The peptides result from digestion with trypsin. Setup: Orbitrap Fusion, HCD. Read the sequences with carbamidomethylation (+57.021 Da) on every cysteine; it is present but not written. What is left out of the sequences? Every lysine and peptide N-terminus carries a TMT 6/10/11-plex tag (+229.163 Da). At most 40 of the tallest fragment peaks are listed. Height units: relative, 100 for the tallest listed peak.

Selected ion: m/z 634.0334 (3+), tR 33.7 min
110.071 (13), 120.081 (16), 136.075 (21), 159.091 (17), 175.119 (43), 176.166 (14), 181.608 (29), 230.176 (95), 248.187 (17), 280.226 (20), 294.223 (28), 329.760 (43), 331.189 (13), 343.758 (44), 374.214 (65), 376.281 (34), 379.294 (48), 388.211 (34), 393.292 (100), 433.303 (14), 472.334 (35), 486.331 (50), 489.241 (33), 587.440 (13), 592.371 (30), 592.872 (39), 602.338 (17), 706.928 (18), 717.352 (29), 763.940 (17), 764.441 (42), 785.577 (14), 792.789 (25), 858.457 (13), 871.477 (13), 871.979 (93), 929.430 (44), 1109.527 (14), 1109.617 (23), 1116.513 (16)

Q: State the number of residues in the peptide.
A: 12 residues in total.

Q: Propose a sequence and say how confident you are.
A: KVVWPDLDDAQR [99%]

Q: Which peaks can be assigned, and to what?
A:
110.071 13 none
120.081 16 none
136.075 21 none
159.091 17 imm W
175.119 43 y(1)
176.166 14 none
181.608 29 none
230.176 95 none
248.187 17 none
280.226 20 none
294.223 28 b(1)²⁺
329.760 43 none
331.189 13 none
343.758 44 b(2)²⁺
374.214 65 y(3)
376.281 34 none
379.294 48 none
388.211 34 none
393.292 100 b(3)²⁺
433.303 14 none
472.334 35 none
486.331 50 b(4)²⁺
489.241 33 y(4)
587.440 13 b(1)
592.371 30 b(6)²⁺
592.872 39 b(6)²⁺ M+1
602.338 17 none
706.928 18 none
717.352 29 y(6)
763.940 17 b(9)²⁺
764.441 42 none
785.577 14 b(3)
792.789 25 none
858.457 13 none
871.477 13 none
871.979 93 none
929.430 44 y(8)
1109.527 14 none
1109.617 23 none
1116.513 16 none